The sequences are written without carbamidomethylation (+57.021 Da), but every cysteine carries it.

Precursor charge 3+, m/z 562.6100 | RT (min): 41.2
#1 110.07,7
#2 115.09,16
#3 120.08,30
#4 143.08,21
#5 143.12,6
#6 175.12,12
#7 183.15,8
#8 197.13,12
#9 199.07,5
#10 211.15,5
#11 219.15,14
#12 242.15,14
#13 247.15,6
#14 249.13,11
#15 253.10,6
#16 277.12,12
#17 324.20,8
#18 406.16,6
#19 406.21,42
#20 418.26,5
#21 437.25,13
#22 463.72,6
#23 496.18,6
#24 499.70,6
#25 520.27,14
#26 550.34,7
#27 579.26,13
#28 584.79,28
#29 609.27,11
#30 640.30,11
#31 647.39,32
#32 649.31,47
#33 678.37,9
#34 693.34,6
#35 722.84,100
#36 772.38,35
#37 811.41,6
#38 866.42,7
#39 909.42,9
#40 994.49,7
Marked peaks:
- 418.26: y3
- 811.41: y6
- 406.21: y6 2+
- 463.72: y7 2+
- 520.27: y8 2+
- 584.79: y9 2+
- 649.31: y10 2+
- 722.84: y11 2+
- 772.38: y12 2+
- 143.08: b2
- 242.15: b3
- 693.34: y5-NH3
- 909.42: y7-NH3
- 640.30: y10-H2O 2+
- 115.09: a2
- 219.15: VF-CO internal
- 247.15: VF internal
- 249.13: FE-CO internal
- 277.12: FE internal
- 406.16: FEE internal
- 120.08: imm. F
Proposed peptide: AAVFEEIDTYERRS
ID confidence: very likely, 90%
Residues the ladder does not order: T9-E11, R12-S14

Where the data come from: Sample origin: Homo sapiens. The fragments were produced by HCD.